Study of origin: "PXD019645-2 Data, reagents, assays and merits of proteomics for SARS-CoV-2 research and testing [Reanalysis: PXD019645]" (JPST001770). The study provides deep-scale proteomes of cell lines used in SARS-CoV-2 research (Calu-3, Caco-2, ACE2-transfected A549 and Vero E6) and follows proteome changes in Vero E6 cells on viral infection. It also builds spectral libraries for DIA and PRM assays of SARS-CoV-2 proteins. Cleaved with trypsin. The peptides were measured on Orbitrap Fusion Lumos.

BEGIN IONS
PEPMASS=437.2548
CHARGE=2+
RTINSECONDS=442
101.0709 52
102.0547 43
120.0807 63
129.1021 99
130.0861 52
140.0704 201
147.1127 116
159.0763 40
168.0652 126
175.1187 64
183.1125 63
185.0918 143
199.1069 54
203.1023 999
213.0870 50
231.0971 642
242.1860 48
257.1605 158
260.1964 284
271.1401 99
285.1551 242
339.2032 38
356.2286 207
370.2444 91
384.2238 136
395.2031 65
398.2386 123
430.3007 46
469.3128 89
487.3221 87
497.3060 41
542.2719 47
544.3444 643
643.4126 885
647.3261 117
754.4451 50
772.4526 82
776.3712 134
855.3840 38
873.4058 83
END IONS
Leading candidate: TEVGGGILK (almost certain)
PTMs: none | Intensity explained: 67% | Backbone bonds with an ion: 7 of 8 | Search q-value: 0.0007 | Residues the ladder does not order: G6-I7
Annotated peaks: {"a2": 203.10, "y7": 643.41, "y6": 544.34, "b2": 231.10, "y2": 260.20, "int. GGGI": 285.16, "y1": 147.11, "int. VGGG": 271.14, "y1-H2O": 129.10, "y5": 487.32, "y8": 772.45, "y1-NH3": 130.09, "b2-H2O": 213.09, "y8-H2O": 754.45, "y2-H2O": 242.19, "y4": 430.30, "imm(E)": 102.05}